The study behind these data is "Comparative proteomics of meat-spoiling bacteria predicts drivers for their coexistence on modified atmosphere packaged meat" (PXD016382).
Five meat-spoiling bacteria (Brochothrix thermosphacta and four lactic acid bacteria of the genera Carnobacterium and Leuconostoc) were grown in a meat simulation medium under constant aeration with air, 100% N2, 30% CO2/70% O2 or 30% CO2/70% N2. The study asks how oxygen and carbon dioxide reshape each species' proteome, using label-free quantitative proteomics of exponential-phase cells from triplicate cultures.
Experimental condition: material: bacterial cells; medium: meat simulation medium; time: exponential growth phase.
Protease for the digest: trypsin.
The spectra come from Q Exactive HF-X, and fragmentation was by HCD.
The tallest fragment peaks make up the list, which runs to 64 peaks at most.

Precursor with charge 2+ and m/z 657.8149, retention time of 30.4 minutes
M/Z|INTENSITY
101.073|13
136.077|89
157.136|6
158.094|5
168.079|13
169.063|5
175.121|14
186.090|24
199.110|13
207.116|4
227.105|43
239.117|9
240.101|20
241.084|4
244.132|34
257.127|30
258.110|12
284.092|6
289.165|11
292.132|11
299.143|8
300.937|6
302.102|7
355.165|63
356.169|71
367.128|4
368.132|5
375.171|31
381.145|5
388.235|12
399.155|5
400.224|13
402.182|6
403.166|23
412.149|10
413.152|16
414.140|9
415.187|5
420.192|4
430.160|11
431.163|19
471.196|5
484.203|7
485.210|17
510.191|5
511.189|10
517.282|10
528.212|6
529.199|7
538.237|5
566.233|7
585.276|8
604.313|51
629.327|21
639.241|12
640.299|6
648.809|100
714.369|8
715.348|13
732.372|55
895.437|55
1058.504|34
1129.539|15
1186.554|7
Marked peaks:
175.121: y1 +R
289.165: y2 +N
388.235: y3 +V
517.282: y4 +E
604.313: y5 +S
732.372: y6 +Q
895.437: y7 +Y
1058.504: y8 +Y
1129.539: y9 +A
1186.554: y10 +G
186.090: b2 +QG
257.127: b3 +A
420.192: b4 +Y
715.348: y6-NH3
585.276: y10-NH3++
168.079: b2-H2O
169.063: b2-NH3
239.117: b3-H2O
240.101: b3-NH3
402.182: b4-H2O
403.166: b4-NH3
566.233: b5-NH3
101.073: a1
158.094: a2
648.809: precursor-H2O++
292.132: int. YQ
136.077: imm Y
Proposed peptide: QGAYYQSEVNR (prob. 0.99)
PTMs: none; Matched intensity: 56%; Backbone bonds with an ion: 10 of 10; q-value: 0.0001; Order not fixed by the main ion series: none